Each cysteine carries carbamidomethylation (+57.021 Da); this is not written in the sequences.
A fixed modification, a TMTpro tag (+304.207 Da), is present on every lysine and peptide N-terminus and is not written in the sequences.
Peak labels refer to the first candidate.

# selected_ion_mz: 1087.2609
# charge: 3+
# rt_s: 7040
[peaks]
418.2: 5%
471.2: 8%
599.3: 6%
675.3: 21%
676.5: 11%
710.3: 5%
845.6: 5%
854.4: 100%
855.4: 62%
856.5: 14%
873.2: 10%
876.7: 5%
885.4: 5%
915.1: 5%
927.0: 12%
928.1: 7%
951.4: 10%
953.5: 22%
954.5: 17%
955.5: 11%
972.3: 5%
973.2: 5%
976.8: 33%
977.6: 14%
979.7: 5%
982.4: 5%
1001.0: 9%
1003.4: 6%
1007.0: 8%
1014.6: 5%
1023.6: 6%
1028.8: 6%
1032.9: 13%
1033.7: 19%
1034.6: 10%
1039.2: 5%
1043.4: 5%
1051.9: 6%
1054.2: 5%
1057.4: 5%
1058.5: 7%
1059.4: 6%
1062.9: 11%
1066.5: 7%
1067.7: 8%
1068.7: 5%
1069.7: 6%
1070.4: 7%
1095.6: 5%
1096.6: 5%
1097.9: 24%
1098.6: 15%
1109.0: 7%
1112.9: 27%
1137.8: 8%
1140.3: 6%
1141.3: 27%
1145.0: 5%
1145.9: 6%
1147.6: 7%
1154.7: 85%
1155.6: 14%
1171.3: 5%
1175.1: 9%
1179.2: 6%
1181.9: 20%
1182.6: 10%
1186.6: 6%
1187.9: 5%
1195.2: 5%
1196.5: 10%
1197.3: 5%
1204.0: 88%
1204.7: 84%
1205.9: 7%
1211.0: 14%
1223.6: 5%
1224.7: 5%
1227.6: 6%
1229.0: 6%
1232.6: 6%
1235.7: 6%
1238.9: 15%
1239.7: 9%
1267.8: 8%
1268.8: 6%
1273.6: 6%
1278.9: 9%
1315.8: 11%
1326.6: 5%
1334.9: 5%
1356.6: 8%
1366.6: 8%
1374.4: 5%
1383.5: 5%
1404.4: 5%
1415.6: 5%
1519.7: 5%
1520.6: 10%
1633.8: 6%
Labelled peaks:
599.3	y6
854.4	y9 +PSA
953.5	y10 +V
1066.5	y11 +L
418.2	b1 +L
675.3	b3 +AW
1095.6	b7
1267.8	b9 +TA
927.0	b14 2+
976.8	b15 2+ +V
1097.9	b17 2+ +LE
1204.0	b19 2+ +LV
1032.9	y20 2+ or b16 2+
1196.5	y23 2+ or b8
676.5	b3 iso1
855.4	y9 iso1
1268.8	b9 iso1
Leading candidate: LAWPPLLTADSGYYVLELVPSAQPGAAR
Estimated probability: 0.90
Next best: none close
Formula: C146[13C]7H236N34[15N]2O42
Calculated monoisotopic mass: 3258.7613 Da
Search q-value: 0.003
From protein: von Willebrand factor A domain-containing protein 1 (VWA1, Q6PCB0)
Taxon: Homo sapiens

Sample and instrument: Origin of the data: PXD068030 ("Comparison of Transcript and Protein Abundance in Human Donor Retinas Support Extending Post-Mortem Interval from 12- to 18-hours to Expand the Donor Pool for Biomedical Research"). Organism of origin: Homo sapiens. Sample conditions: material: retina (macular punch inferior to fovea); mixed in multiplex: post-mortem interval 12 h and 18 h, 7 donors; fraction: high pH fraction 34% acetonitrile. The digesting enzyme was trypsin. Fragmentation was carried out by CID, with Orbitrap Eclipse as the instrument. Fragment tolerance: 0.5 m/z.